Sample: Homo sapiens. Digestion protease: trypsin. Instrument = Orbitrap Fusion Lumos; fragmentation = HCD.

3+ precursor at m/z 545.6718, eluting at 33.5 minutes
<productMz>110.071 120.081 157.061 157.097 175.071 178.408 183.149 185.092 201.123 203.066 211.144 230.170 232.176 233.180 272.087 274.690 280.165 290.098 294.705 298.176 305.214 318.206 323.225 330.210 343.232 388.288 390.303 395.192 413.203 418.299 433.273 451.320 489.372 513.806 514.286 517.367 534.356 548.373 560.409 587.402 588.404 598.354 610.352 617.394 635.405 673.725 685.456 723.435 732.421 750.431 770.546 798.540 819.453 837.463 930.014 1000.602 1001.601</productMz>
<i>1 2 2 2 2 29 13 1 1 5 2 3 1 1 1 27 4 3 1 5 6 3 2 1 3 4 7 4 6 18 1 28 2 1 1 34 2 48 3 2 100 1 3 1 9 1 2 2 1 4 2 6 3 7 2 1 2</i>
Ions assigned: 451.320 [y1+] | 548.373 [y2+] | 274.690 [y2++] | 635.405 [y3+] | 318.206 [y3++] | 750.431 [y4+] | 837.463 [y5+] | 418.299 [b1+] | 517.367 [b2+] | 588.404 [b3+] | 685.456 [b4+] | 798.540 [b5+] | 1000.602 [b7+] | 617.394 [y3-H2O+] | 732.421 [y4-H2O+] | 819.453 [y5-H2O+] | 390.303 [a1+] | 489.372 [a2+] | 560.409 [a3+] | 770.546 [a5+] | 157.097 [SP-CO internal] | 175.071 [SD-CO internal] | 183.149 [PI-CO internal] | 185.092 [SP internal] | 201.123 [IS internal] | 203.066 [SD internal] | 211.144 [PI internal] | 272.087 [SDS-H2O internal] | 280.165 [PIS-H2O internal] | 290.098 [SDS internal] | 298.176 [PIS internal] | 413.203 [PISD internal] | 305.214 [intact tag]
Best candidate: [TMTpro]-IVAPISDSPK[TMTpro]
ID confidence: secure, 99%
Modified residues: a TMTpro tag on the N-terminus and a TMTpro tag on K10; Molecular formula: C62[13C]14H129N13[15N]4O21; Monoisotopic mass: 1633.9900 Da; Precursor error: +2.2 ppm; Matched intensity: 83%; Backbone bonds with an ion: 9 of 9; Species: Homo sapiens; Residues the ladder does not order: none